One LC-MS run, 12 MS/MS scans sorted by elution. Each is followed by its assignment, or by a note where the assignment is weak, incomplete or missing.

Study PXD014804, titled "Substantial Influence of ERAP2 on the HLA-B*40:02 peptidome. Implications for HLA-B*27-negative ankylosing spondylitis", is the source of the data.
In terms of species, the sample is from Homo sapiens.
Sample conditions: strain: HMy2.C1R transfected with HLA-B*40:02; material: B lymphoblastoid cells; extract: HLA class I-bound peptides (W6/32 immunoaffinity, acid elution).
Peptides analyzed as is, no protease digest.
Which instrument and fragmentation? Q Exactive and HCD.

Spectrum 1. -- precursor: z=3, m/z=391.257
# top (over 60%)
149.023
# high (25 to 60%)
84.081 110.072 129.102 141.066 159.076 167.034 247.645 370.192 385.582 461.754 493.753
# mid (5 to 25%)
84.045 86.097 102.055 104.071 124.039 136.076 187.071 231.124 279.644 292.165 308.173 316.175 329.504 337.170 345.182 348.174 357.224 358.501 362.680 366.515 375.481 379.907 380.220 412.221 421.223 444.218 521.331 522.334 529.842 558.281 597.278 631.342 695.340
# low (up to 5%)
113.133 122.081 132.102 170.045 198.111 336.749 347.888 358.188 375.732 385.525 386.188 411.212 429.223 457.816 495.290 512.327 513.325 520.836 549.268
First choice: KELEKKRKL
Assignment confidence: 60%
Not ruled out: none close
Peak assignments: 132.10 (y1), 336.75 (y5^2), 457.82 (y7^2), 522.33 (y8^2), 520.84 (b8^2), 513.33 (y8-H2O^2), 512.33 (b8-NH3^2), 385.58 (p-NH3^3), 84.05 (imm(E-H2O)), 84.08 (imm(K-NH3)), 86.10 (imm(L/I)), 102.06 (imm(E))

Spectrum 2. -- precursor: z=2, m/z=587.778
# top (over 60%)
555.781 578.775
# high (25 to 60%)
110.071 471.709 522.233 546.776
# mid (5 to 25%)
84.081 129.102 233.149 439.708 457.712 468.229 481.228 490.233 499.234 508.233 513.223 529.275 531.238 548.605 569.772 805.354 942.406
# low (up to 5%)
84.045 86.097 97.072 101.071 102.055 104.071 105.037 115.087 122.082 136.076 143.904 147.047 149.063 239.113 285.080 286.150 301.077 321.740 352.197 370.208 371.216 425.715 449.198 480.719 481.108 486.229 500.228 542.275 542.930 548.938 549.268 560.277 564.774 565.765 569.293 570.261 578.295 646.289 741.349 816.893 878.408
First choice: REKDM[Oxidation]EHTL
Assignment confidence: 98%
Not ruled out: none close
Chemical formula: C47H79N15O18S | Bonds covered: 5 of 8 | Order taken from the database: R1-E2, K3-D4, M5-E6
Peak assignments: 233.15 (y2), 370.21 (y3), 646.29 (y5), 286.15 (b2), 529.28 (b4), 805.35 (b6), 942.41 (b7), 471.71 (b7^2), 522.23 (b8^2), 352.20 (y3-H2O), 741.35 (b6-CH4SO), 878.41 (b7-CH4SO), 513.22 (b8-H2O^2), 555.78 (p-CH4SO^2), 578.78 (p-H2O^2), 239.11 (internal HT), 84.05 (imm(E-H2O)), 84.08 (imm(K-NH3)), 86.10 (imm(L/I)), 102.06 (imm(E)), 110.07 (imm(H))

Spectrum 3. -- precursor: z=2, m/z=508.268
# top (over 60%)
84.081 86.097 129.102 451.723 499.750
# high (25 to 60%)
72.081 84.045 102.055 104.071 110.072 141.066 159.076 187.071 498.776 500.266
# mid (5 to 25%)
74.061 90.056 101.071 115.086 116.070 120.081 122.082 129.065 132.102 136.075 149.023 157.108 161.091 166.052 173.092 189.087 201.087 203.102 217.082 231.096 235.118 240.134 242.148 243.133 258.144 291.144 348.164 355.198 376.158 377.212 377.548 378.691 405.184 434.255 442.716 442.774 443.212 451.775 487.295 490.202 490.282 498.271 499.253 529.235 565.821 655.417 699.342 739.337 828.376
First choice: RENEARQL
Assignment confidence: 90%
Not ruled out: none close
Chemical formula: C40H70N16O15 | Bonds covered: 3 of 7 | Order taken from the database: R1-E4, A5-R6
Peak assignments: 132.10 (y1), 487.30 (y4), 529.24 (b4), 378.69 (b6^2), 442.72 (b7^2), 242.15 (y2-H2O), 243.13 (y2-NH3), 739.34 (b6-NH3), 499.25 (p-H2O^2), 499.75 (p-NH3^2), 84.05 (imm(E-H2O)), 86.10 (imm(L/I)), 101.07 (imm(Q)), 102.06 (imm(E))

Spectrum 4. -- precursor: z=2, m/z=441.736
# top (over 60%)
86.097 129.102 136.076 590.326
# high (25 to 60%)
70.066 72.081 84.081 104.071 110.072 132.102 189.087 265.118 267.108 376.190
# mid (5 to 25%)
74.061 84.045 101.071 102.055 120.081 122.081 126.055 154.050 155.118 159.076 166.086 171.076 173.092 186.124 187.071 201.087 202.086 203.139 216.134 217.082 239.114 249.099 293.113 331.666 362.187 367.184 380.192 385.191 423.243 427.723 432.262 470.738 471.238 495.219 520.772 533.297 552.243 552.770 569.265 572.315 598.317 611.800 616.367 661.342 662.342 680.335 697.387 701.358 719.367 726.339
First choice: HEIDGKAL
Assignment confidence: 99%
Not ruled out: none close
Chemical formula: C38H63N11O13 | Bonds covered: 6 of 7 | Order taken from the database: H1-E2
Peak assignments: 132.10 (y1), 203.14 (y2), 616.37 (y6), 267.11 (b2), 380.19 (b3), 495.22 (b4), 552.24 (b5), 680.34 (b6), 376.19 (b7^2), 249.10 (b2-H2O), 331.67 (b6-H2O^2), 367.18 (b7-H2O^2), 239.11 (a2), 84.05 (imm(E-H2O)), 84.08 (imm(K-NH3)), 86.10 (imm(L/I)), 102.06 (imm(E)), 110.07 (imm(H))

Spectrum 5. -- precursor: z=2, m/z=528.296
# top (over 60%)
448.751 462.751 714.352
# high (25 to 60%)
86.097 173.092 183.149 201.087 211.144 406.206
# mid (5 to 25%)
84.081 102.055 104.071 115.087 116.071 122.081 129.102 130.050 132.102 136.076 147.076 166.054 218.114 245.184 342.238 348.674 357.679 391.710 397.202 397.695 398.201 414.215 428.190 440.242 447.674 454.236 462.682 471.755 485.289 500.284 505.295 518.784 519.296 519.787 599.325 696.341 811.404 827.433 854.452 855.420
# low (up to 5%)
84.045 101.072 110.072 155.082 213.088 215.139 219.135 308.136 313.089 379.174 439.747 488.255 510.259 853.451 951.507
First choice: AERNKDPIL
Assignment confidence: 99%
Not ruled out: none close
Chemical formula: C45H78N14O15 | Bonds covered: 5 of 8 | Order taken from the database: A1-E2, R3-K5
Peak assignments: 132.10 (y1), 245.18 (y2), 342.24 (y3), 201.09 (b2), 599.33 (b5), 714.35 (b6), 357.68 (b6^2), 811.40 (b7), 406.21 (b7^2), 462.75 (b8^2), 696.34 (b6-H2O), 348.67 (b6-H2O^2), 397.20 (b7-H2O^2), 397.70 (b7-NH3^2), 454.24 (b8-NH3^2), 173.09 (a2), 519.79 (p-NH3^2), 183.15 (internal PI-CO), 211.14 (internal PI), 213.09 (internal DP), 84.05 (imm(E-H2O)), 84.08 (imm(K-NH3)), 86.10 (imm(L/I)), 102.06 (imm(E))

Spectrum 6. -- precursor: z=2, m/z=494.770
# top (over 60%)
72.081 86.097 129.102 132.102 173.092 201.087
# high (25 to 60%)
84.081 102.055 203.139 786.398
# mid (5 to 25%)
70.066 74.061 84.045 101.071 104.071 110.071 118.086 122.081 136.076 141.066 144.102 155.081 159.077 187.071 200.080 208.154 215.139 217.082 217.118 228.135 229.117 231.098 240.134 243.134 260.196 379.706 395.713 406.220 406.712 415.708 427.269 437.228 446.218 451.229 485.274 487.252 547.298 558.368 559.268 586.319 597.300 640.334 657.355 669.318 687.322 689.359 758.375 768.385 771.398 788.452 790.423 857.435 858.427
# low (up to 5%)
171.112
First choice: AETEKQVAL
Assignment confidence: 99%
Not ruled out: none close
Chemical formula: C42H73N11O16 | Bonds covered: 4 of 8 | Order taken from the database: A1-E2, T3-K5, Q6-V7
Peak assignments: 132.10 (y1), 203.14 (y2), 788.45 (y7), 201.09 (b2), 559.27 (b5), 786.40 (b7), 857.44 (b8), 669.32 (b6-H2O), 768.39 (b7-H2O), 173.09 (a2), 171.11 (internal VA), 228.14 (internal QV), 231.10 (internal ET), 427.27 (internal KQVA), 485.27 (internal EKQV), 487.25 (internal TEKQ), 72.08 (imm(V)), 74.06 (imm(T)), 84.05 (imm(E-H2O)), 84.08 (imm(K-NH3)), 86.10 (imm(L/I)), 101.07 (imm(Q)), 102.06 (imm(E))

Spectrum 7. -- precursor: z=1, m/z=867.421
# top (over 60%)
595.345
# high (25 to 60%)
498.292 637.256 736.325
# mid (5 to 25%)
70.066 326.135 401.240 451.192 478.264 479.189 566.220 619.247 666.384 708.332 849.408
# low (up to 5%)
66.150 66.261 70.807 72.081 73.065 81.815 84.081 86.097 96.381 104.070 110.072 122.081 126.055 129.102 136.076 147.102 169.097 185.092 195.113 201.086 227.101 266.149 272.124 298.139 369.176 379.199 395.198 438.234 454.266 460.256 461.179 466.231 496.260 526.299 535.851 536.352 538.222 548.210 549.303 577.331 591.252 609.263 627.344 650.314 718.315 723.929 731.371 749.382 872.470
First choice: [Gln->pyro-Glu]-QETHSAVL
Assignment confidence: 99%
Not ruled out: none close
Chemical formula: C37H58N10O14 | Bonds covered: 6 of 7 | Order taken from the database: Q1-E2
Peak assignments: 526.30 (y5), 627.34 (y6), 479.19 (b4), 566.22 (b5), 637.26 (b6), 736.33 (b7), 461.18 (b4-H2O), 548.21 (b5-H2O), 619.25 (b6-H2O), 718.32 (b7-H2O), 451.19 (a4), 538.22 (a5), 609.26 (a6), 708.33 (a7), 849.41 (p-H2O), 72.08 (imm(V)), 86.10 (imm(L/I)), 110.07 (imm(H))
Likely also present: AEAPPPSVV, charge 1, m/z 866.46; its peaks: 201.09 (b2), 272.12 (b3), 369.18 (b4), 401.24 (y4), 466.23 (b5), 498.29 (y5), 595.35 (y6), 650.31 (b7), 666.38 (y7), 749.38 (b8)

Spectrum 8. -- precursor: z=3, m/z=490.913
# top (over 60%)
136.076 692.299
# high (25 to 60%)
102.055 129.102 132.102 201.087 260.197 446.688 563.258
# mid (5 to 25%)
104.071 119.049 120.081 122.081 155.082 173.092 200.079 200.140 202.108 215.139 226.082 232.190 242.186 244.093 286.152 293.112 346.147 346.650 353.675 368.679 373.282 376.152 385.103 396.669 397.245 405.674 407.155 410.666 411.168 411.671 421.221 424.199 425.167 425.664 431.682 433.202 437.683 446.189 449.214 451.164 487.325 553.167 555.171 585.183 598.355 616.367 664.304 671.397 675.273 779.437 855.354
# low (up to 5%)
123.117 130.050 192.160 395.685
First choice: REYNEYENIKL
Assignment confidence: 99%
Not ruled out: none close
Chemical formula: C65H99N17O22 | Bonds covered: 9 of 10 | Order taken from the database: R1-E2
Peak assignments: 132.10 (y1), 260.20 (y2), 373.28 (y3), 487.33 (y4), 616.37 (y5), 779.44 (y6), 286.15 (b2), 449.21 (b3), 563.26 (b4), 692.30 (b5), 346.65 (b5^2), 242.19 (y2-H2O), 598.36 (y5-H2O), 675.27 (b5-NH3), 421.22 (a3), 664.30 (a5), 226.08 (internal NE-H2O), 244.09 (internal NE), 293.11 (internal EY), 407.16 (internal EYN), 102.06 (imm(E)), 136.08 (imm(Y))

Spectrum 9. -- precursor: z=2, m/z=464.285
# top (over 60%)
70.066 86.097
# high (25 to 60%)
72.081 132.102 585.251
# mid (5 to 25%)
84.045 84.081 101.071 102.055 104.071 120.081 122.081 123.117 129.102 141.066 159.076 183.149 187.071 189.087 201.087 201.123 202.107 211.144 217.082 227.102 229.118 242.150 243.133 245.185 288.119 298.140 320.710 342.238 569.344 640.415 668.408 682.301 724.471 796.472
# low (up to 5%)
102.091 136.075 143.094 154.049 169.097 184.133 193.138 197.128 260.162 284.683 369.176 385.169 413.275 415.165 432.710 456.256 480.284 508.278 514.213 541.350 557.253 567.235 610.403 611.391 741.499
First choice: GEIRIVQL
Assignment confidence: 98%
Not ruled out: none close
Chemical formula: C41H74N12O12 | Bonds covered: 5 of 7 | Order taken from the database: G1-E2, I3-R4
Peak assignments: 132.10 (y1), 260.16 (y2), 741.50 (y6), 187.07 (b2), 456.26 (b4), 569.34 (b5), 668.41 (b6), 796.47 (b7), 242.15 (y2-H2O), 243.13 (y2-NH3), 611.39 (y5-NH3), 724.47 (y6-NH3), 159.08 (a2), 541.35 (a5), 640.42 (a6), 72.08 (imm(V)), 84.05 (imm(E-H2O)), 86.10 (imm(L/I)), 101.07 (imm(Q)), 102.06 (imm(E))
Likely also present: SEAPEAPLL, charge 2, m/z 463.75; its peaks: 217.08 (b2), 245.19 (y2), 288.12 (b3), 342.24 (y3), 385.17 (b4), 413.28 (y4), 514.21 (b5), 585.25 (b6), 682.30 (b7)

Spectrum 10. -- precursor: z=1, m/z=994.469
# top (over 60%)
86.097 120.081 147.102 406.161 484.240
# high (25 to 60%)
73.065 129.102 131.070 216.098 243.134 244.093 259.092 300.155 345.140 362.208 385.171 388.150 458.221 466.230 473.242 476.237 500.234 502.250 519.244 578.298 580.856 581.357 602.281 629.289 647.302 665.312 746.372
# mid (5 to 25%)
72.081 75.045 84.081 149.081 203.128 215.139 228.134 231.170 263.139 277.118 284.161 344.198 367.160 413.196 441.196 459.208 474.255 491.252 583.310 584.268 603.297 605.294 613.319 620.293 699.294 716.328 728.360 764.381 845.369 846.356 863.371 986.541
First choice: EEFLTNEL
Assignment confidence: 99%
Not ruled out: none close
Chemical formula: C44H67N9O17 | Bonds covered: 5 of 7 | Order taken from the database: N6-E7
Peak assignments: 476.24 (y4), 259.09 (b2), 406.16 (b3), 519.24 (b4), 620.29 (b5), 863.37 (b7), 243.13 (y2-H2O), 458.22 (y4-H2O), 459.21 (y4-NH3), 602.28 (b5-H2O), 716.33 (b6-H2O), 845.37 (b7-H2O), 846.36 (b7-NH3), 491.25 (a4), 344.20 (internal FLT-H2O), 345.14 (internal TNE), 362.21 (internal FLT), 86.10 (imm(L/I)), 120.08 (imm(F))

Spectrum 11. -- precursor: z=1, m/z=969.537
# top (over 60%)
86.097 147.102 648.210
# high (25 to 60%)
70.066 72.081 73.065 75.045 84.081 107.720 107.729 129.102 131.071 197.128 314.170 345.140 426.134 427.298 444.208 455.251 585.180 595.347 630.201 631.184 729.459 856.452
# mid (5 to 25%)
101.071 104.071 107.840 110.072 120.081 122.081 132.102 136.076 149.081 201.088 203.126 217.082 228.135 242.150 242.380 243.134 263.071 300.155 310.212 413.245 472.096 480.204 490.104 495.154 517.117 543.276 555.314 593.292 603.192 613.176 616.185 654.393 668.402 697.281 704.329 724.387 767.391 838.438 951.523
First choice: [Gln->pyro-Glu]-QEIGSLRAL
Assignment confidence: 80%
Not ruled out: VRLPEGDAL (prob. 10%)
The fragments do not clearly separate these candidates.
Peak assignments (best match): 132.10 (y1), 729.46 (y7), 767.39 (b7), 838.44 (b8), 480.20 (b5-H2O), 593.29 (b6-H2O), 951.52 (p-H2O), 86.10 (imm(L/I)), 101.07 (imm(Q))

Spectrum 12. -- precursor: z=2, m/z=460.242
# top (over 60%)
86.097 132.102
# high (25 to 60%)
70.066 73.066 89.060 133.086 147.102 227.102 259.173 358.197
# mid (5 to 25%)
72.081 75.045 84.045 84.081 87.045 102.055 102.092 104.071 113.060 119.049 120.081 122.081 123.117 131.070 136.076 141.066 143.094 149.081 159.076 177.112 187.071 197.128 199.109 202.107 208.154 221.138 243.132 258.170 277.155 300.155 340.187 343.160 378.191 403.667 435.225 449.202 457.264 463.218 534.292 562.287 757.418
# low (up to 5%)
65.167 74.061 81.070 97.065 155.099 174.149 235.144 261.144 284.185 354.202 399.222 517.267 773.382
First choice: GEIYVPEL
Assignment confidence: 99%
Not ruled out: none close
Chemical formula: C43H66N8O14 | Bonds covered: 6 of 7 | Order taken from the database: G1-E2
Peak assignments: 132.10 (y1), 261.14 (y2), 358.20 (y3), 457.26 (y4), 187.07 (b2), 300.16 (b3), 463.22 (b4), 562.29 (b5), 243.13 (y2-H2O), 340.19 (y3-H2O), 159.08 (a2), 435.23 (a4), 534.29 (a5), 197.13 (internal VP), 199.11 (internal PE-CO), 227.10 (internal PE), 277.16 (internal IY), 70.07 (imm(P)), 72.08 (imm(V)), 84.05 (imm(E-H2O)), 86.10 (imm(L/I)), 102.06 (imm(E)), 136.08 (imm(Y))